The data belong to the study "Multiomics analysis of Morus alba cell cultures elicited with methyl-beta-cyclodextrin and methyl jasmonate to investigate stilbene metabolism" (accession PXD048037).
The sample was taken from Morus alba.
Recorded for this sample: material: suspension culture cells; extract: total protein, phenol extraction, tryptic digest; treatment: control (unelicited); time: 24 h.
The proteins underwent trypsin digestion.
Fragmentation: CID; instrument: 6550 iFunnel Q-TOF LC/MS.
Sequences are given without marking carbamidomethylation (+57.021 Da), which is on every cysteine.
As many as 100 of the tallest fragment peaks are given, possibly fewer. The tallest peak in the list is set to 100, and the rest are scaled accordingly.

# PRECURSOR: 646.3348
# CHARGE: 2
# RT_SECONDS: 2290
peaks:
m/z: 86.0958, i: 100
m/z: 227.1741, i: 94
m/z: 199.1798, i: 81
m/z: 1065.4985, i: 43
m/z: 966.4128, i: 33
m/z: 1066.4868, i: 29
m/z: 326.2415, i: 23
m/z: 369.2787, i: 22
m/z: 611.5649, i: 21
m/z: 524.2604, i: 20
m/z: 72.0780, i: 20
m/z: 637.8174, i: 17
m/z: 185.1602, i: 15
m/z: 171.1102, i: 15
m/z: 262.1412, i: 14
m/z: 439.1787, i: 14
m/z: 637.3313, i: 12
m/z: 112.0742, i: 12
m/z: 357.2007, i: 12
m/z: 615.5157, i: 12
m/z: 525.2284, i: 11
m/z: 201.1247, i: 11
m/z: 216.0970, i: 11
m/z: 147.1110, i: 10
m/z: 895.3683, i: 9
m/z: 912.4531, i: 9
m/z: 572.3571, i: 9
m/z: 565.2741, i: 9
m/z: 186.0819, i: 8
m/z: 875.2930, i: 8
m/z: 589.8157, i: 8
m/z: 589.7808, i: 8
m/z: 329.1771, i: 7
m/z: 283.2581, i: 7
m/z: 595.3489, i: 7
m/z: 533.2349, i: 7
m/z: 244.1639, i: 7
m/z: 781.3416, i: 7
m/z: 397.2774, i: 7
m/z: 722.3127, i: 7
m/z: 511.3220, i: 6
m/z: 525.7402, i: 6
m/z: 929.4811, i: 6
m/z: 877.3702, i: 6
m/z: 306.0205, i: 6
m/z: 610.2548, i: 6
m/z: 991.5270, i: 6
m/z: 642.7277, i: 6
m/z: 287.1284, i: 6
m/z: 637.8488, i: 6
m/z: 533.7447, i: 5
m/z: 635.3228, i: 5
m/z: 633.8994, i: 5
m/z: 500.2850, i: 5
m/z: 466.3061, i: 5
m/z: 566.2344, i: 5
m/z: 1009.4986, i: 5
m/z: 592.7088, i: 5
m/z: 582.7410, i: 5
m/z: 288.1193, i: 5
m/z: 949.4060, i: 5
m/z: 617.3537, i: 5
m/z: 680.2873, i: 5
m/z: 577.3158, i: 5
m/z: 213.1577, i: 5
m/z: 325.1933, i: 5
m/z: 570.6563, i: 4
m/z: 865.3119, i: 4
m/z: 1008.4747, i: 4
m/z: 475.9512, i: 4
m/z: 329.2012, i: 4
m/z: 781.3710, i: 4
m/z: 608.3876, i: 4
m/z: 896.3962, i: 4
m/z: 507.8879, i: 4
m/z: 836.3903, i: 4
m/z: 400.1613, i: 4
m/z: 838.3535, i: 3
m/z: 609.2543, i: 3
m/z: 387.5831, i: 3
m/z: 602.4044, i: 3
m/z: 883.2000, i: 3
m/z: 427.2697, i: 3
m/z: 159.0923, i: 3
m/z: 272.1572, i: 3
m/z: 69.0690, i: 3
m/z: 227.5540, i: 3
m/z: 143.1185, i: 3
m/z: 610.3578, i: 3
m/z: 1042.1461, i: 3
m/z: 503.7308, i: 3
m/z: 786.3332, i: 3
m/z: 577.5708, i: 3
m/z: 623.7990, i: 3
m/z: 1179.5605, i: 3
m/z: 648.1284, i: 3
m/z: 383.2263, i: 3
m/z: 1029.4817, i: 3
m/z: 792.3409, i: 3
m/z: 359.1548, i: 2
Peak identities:
ion	m/z
y1 +K	147.11
y2 +D	262.14
y5 +MDT	609.25
y6 +A	680.29
y7 +T	781.34
y8 +N	895.37
y9 +A	966.41
y10 +V	1065.50
y10^2	533.23
y11^2 +L	589.78
b2 +IL	227.17
b3 +V	326.24
b4 +A	397.28
b5 +N	511.32
b9	929.48
y8-18	877.37
y8-18^2	439.18
y9-17	949.41
b6-17	595.35
b9-17	912.45
a2	199.18
parent-18^2	637.33
parent-17^2	637.82
VA-28 internal	143.12
VA internal	171.11
LV internal	213.16
NT internal	216.10
imm V	72.08
imm L/I	86.10
Peptide call: ILVANTAMDTDK (0.99)
Modifications: none
Monoisotopic mass: 1290.6490 Da
Cleavages seen: 10 of 11
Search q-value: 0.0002
Measured neutral mass: 1290.655 Da